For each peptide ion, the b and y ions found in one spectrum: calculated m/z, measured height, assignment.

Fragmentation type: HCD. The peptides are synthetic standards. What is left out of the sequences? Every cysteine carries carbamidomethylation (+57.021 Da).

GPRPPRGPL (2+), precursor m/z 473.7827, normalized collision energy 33
Mz 155.081; rel_int 1318; ion b2
Mz 229.155; rel_int 1758; ion y2
Mz 286.176; rel_int 769; ion y3
Mz 311.183; rel_int 2856; ion b3
Mz 318.695; rel_int 659; ion y6²⁺
Mz 331.198; rel_int 2527; ion b6²⁺
Mz 359.709; rel_int 879; ion b7²⁺
Mz 396.746; rel_int 330; ion y7²⁺
Mz 408.235; rel_int 549; ion b4
Mz 442.277; rel_int 549; ion y4
Mz 445.272; rel_int 439; ion y8²⁺
Mz 505.288; rel_int 110; ion b5
Mz 539.330; rel_int 879; ion y5
Mz 636.383; rel_int 10000; ion y6
Mz 661.389; rel_int 220; ion b6

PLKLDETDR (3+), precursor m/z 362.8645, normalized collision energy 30
Mz 175.119; rel_int 5601; ion y1
Mz 196.100; rel_int 200; ion y3²⁺
Mz 211.144; rel_int 1000; ion b2
Mz 284.179; rel_int 1000; ion b5²⁺
Mz 290.146; rel_int 2600; ion y2
Mz 339.239; rel_int 500; ion b3
Mz 391.194; rel_int 5898; ion y3
Mz 438.725; rel_int 4099; ion y7²⁺
Mz 452.323; rel_int 800; ion b4
Mz 495.267; rel_int 1400; ion y8²⁺
Mz 520.236; rel_int 5098; ion y4
Mz 567.350; rel_int 200; ion b5
Mz 635.263; rel_int 5498; ion y5
Mz 748.347; rel_int 10000; ion y6
Mz 876.442; rel_int 700; ion y7

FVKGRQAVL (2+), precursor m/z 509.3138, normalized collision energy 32
Mz 132.102; rel_int 600; ion y1
Mz 231.170; rel_int 400; ion y2
Mz 247.144; rel_int 1300; ion b2
Mz 358.714; rel_int 300; ion b6²⁺
Mz 386.245; rel_int 4299; ion y7²⁺
Mz 394.232; rel_int 1500; ion b7²⁺
Mz 430.266; rel_int 1100; ion y4
Mz 435.780; rel_int 1200; ion y8²⁺
Mz 443.767; rel_int 1500; ion b8²⁺
Mz 586.367; rel_int 200; ion y5
Mz 588.362; rel_int 100; ion b5
Mz 643.389; rel_int 4299; ion y6
Mz 716.420; rel_int 200; ion b6
Mz 771.484; rel_int 10000; ion y7
Mz 787.457; rel_int 1200; ion b7
Mz 870.552; rel_int 900; ion y8
Mz 886.526; rel_int 600; ion b8

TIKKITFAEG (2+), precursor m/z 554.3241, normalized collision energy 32
Mz 205.082; rel_int 2534; ion y2
Mz 215.139; rel_int 5493; ion b2
Mz 276.119; rel_int 1691; ion y3
Mz 452.287; rel_int 1549; ion b8²⁺
Mz 471.329; rel_int 1971; ion b4
Mz 503.800; rel_int 986; ion y9²⁺
Mz 516.808; rel_int 1971; ion b9²⁺
Mz 584.413; rel_int 1691; ion b5
Mz 685.461; rel_int 1971; ion b6
Mz 765.414; rel_int 2957; ion y7
Mz 832.529; rel_int 2113; ion b7
Mz 893.509; rel_int 10000; ion y8
Mz 903.566; rel_int 3662; ion b8